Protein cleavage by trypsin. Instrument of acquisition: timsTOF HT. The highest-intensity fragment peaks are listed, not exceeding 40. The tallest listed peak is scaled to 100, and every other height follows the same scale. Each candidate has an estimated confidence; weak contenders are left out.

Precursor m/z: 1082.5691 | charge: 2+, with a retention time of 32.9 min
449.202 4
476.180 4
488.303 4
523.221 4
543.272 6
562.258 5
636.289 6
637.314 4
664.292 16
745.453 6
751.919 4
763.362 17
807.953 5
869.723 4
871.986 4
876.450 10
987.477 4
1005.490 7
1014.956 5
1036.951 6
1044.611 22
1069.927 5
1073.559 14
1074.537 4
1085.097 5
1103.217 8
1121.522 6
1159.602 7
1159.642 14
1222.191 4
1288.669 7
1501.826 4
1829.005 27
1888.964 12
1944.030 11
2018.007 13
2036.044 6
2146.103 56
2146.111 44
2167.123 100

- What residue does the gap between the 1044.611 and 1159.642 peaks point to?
  Subtraction gives 115.031, which matches the residue mass of asparagine (N) with deamidation (115.027).

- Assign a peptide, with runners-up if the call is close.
  GYDSAGIVLEN(deam)GNKKLEVEK
Posterior probability: 0.98

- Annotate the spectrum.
    476.180 b5-18
  664.292 b7
  745.453 y6
  763.362 b8
  876.450 b9
  987.477 b10-18
  1005.490 b10
  1044.611 y9
  1073.559 prec-18^2
  1159.642 y10
  1288.669 y11
  1829.005 y17
  1888.964 b18
  1944.030 y18
  2018.007 b19

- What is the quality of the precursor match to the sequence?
  m/z (calc) = 1082.5602; error = +8.2 ppm.